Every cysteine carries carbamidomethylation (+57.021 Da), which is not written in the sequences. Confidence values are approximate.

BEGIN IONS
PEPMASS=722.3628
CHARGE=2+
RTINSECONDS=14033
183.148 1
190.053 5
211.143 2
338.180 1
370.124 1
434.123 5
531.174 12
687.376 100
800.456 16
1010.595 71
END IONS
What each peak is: y7 at 687.376, y8 +L at 800.456, y10 +PL at 1010.595, b1 +(+42.01)-M(+15.99) at 190.053, b3 +ED at 434.123, b4 +P at 531.174, b3-CH4SO at 370.124, internal PL-CO at 183.148, internal PL at 211.143
Suggested sequence: (+42.01)-M(+15.99)EDPLLPTGSGLR 0.90
Modifications: acetylation on the N-terminus and oxidation on M1 | Calculated mass: 1442.7075 Da | Explained intensity: 99% | Bonds covered: 5 of 12 | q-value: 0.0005 | From protein: Putative two-pore calcium channel (PpTPC1, Q05KM6) | Measured neutral mass: 1442.711 Da

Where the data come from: The sample comes from Physcomitrium patens. The sample was digested using trypsin. The data come from LTQ Orbitrap Velos.